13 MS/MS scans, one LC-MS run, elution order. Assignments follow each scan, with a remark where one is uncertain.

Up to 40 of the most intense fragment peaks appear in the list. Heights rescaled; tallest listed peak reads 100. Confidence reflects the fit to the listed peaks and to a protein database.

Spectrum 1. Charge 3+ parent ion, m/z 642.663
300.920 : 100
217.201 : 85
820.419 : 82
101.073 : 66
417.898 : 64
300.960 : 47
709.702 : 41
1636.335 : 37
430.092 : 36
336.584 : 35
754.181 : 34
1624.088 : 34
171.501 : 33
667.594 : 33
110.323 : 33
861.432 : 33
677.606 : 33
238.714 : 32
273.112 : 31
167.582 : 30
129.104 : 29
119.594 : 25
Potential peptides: no confident match

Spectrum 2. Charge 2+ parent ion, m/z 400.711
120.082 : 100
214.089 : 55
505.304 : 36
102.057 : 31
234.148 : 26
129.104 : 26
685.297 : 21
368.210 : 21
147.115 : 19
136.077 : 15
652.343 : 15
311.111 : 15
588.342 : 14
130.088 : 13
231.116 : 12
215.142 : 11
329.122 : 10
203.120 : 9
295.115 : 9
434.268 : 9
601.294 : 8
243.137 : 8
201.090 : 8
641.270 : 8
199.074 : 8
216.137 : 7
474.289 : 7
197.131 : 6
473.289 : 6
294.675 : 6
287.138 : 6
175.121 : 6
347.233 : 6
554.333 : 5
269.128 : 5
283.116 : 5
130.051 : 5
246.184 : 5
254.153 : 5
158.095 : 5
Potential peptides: not identified

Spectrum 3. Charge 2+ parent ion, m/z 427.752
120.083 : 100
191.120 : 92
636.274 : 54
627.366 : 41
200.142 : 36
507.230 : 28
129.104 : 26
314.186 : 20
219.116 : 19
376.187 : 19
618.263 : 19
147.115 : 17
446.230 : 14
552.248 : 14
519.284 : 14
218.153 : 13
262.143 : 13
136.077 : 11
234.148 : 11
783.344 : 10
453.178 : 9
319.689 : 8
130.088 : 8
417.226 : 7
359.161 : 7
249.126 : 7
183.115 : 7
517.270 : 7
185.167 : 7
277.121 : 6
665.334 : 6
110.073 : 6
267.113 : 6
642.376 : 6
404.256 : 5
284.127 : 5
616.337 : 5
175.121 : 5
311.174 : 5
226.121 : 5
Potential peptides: no peptide assigned

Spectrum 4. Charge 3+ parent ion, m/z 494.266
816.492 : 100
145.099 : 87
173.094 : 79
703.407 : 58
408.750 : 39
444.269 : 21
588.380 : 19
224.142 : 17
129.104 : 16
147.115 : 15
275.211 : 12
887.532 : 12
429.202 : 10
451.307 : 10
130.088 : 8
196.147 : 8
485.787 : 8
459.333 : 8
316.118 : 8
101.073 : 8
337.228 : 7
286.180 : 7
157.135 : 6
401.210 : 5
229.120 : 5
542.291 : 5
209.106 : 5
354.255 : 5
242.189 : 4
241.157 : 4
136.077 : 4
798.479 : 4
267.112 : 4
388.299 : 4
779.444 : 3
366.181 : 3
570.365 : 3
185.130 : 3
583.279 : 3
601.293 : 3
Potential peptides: unassigned

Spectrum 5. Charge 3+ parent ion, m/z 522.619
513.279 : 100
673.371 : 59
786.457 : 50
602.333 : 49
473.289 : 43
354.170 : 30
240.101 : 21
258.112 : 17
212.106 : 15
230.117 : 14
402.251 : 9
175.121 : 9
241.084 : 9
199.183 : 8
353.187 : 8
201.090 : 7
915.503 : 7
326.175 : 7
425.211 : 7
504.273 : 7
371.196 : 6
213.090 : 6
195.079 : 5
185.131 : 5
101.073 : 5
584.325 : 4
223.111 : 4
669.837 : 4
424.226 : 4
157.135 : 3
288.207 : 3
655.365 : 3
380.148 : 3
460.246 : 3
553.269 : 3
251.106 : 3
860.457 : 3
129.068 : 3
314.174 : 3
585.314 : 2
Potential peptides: unknown

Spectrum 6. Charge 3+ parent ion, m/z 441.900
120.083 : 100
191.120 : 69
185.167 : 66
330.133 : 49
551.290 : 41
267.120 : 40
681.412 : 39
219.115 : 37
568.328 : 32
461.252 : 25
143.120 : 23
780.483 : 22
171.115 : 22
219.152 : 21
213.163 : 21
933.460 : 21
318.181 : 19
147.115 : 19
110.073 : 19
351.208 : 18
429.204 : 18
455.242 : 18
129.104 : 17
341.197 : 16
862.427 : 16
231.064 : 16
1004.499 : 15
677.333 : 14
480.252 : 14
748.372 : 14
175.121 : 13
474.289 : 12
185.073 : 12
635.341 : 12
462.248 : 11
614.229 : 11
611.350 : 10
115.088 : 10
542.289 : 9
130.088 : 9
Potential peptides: no confident match

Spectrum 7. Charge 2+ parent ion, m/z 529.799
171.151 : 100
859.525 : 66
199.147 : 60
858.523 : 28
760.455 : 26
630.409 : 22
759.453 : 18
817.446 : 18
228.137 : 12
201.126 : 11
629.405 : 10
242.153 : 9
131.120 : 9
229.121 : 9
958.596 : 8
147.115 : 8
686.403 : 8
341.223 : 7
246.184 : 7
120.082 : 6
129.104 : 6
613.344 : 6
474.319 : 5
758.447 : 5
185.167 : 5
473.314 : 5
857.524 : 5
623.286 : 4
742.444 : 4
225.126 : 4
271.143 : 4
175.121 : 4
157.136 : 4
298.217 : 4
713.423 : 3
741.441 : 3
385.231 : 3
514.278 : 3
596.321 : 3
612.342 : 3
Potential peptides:
1. LQMGLNNIR (prob. 45%)
2. none of these (prob. 55%)
Fragment annotation: 817.45 y7 | 242.15 b2 | 686.40 y6 | 225.13 b2-17 | 175.12 y1 | 612.34 y5-17

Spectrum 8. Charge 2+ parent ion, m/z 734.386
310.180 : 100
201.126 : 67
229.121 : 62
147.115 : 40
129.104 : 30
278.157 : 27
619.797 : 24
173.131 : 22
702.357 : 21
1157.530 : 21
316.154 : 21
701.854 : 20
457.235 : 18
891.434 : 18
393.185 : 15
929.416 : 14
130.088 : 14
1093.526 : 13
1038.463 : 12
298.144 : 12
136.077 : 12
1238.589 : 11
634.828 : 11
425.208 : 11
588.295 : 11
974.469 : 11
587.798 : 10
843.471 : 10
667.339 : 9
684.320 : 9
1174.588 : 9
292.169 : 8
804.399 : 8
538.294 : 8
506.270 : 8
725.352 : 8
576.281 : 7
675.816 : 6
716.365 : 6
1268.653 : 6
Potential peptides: none found

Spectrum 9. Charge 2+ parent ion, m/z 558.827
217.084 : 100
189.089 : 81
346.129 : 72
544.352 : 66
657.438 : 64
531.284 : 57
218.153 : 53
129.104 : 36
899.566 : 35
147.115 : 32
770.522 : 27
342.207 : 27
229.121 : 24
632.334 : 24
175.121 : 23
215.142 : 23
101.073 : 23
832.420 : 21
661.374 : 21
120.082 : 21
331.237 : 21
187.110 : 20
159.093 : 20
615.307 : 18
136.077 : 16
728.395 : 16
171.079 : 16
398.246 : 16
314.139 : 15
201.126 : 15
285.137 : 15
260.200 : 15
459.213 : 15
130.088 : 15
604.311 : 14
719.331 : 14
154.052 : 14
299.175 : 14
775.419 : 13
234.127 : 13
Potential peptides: unassigned

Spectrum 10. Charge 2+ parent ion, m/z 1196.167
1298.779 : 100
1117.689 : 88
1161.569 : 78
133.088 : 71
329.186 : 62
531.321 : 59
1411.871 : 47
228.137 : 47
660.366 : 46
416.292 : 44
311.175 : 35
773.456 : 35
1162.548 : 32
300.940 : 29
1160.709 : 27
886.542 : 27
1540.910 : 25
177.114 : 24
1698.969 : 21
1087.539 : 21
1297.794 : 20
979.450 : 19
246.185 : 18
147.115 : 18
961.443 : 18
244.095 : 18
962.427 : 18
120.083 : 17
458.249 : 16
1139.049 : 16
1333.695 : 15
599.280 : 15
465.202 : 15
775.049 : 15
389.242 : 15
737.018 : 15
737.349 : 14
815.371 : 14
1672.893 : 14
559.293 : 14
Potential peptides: no reliable match

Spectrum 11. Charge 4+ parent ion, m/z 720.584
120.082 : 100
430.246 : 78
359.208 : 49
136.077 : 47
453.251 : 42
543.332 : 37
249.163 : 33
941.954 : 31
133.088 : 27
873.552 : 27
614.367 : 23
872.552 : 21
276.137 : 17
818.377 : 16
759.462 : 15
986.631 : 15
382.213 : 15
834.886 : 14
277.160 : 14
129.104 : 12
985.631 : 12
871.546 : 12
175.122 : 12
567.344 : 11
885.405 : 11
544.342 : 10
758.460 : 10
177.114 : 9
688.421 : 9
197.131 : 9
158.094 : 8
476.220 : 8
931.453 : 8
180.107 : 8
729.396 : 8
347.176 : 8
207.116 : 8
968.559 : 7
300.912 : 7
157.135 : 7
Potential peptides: no peptide assigned

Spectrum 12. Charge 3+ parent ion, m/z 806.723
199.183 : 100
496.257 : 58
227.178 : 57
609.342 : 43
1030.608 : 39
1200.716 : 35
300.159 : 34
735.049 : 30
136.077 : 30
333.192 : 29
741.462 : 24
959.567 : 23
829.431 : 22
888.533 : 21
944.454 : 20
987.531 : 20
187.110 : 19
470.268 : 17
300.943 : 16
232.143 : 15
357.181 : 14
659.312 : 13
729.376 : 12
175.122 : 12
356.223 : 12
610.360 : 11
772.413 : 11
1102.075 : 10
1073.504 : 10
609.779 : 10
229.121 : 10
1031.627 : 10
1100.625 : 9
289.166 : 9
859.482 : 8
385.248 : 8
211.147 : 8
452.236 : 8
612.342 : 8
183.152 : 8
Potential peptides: no reliable match

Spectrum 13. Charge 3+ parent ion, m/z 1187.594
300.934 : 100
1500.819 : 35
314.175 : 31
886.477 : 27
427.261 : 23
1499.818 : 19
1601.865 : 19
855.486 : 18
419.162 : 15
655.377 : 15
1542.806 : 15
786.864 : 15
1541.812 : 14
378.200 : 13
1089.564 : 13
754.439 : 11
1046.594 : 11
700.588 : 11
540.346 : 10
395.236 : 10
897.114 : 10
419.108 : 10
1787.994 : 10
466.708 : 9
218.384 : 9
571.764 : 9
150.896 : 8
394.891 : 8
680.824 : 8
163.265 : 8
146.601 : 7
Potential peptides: no reliable match

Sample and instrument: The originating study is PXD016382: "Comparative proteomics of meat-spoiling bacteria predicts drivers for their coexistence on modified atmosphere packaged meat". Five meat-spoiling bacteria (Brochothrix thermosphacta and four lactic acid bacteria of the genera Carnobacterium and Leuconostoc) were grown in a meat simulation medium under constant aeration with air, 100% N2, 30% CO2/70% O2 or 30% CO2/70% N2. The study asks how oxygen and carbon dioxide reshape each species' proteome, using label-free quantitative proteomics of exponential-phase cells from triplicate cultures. The sample: material: bacterial cells; medium: meat simulation medium; time: exponential growth phase. Proteolytic enzyme: trypsin. The fragmentation method was HCD, and the measurements were made on Q Exactive HF-X.